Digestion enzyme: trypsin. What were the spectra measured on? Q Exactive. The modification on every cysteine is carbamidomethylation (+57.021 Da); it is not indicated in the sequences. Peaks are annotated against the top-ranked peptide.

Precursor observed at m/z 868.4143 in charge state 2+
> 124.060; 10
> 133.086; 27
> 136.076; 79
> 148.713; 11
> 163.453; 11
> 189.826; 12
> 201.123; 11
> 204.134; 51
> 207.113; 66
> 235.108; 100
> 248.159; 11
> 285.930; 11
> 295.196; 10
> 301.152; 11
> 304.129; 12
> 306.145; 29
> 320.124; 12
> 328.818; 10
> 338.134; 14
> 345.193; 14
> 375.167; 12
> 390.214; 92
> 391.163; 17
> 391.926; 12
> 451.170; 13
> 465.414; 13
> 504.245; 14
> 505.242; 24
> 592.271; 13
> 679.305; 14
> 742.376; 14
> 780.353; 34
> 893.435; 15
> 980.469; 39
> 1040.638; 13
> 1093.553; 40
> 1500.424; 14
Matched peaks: none made
Candidates, best first: not identified
Precursor neutral mass: 1734.814 Da